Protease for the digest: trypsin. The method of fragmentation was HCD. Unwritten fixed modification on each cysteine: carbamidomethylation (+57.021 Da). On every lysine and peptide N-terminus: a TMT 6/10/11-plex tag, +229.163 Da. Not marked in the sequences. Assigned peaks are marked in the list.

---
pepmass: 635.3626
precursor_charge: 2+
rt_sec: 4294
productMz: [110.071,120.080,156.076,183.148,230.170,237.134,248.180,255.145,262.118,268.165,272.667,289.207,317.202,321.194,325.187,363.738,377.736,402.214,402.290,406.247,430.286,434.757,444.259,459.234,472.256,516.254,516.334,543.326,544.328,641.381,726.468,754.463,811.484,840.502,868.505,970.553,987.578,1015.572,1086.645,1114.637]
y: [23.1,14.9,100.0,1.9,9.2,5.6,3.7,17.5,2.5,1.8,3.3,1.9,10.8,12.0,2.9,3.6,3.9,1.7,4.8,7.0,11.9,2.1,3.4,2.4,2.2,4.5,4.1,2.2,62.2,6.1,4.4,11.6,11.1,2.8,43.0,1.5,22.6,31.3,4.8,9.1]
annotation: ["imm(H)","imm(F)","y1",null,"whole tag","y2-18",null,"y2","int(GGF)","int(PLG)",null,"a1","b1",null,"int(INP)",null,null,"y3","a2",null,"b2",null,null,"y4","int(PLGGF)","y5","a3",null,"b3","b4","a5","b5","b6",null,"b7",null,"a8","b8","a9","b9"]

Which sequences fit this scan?
1. SINPLGGFVH (almost certain, 99%)

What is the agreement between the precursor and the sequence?
Computed m/z 635.3613, giving +2.1 ppm error.

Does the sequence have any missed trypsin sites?
Zero missed sites.